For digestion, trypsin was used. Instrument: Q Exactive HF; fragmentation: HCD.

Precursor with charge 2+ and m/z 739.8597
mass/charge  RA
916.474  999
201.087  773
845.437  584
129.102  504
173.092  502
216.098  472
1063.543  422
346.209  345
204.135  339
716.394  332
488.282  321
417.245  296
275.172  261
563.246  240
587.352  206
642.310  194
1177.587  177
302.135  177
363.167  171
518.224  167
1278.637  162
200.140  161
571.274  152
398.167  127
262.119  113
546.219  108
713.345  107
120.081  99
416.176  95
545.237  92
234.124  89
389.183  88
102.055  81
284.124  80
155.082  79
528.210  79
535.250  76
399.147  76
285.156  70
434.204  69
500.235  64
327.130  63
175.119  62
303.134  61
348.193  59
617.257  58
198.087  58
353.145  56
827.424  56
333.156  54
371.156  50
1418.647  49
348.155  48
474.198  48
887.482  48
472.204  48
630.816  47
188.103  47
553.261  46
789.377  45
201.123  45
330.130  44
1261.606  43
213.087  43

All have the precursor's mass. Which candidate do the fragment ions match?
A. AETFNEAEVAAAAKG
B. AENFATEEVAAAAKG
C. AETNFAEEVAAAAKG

C, that is, AETNFAEEVAAAAKG. A count of matched b and y ions gives 13 for A, 10 for B and 16 for C.

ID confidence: near certain, 99%
Peak assignments: Imm-E = 102.055, Imm-F = 120.081, a_2 = 173.092, internal-TN-CO = 188.103, internal-TN-H2O = 198.087, internal-AK = 200.140, b_2 = 201.087, y_2 = 204.135, internal-TN = 216.098, internal-NF-CO = 234.124, internal-NF = 262.119, y_3 = 275.172, b_3-H2O = 284.124, internal-AAAA = 285.156, b_3 = 302.135, internal-AEE = 330.130, internal-NFA = 333.156, y_4 = 346.209, internal-FAE = 348.155, internal-TNF = 363.167, b_4-H2O = 398.167, b_4-NH3 = 399.147, b_4 = 416.176, y_5 = 417.245, internal-TNFA = 434.204, y_6 = 488.282, a_5 = 535.250, b_5-H2O = 545.237, b_5-NH3 = 546.219, b_5 = 563.246, y_7 = 587.352, b_6-NH3 = 617.257, y_13-H2O²⁺ = 630.816, y_8 = 716.394, y_9-H2O = 827.424, y_9 = 845.437, y_10 = 916.474, y_11 = 1063.543, y_12 = 1177.587, y_13-NH3 = 1261.606, y_13 = 1278.637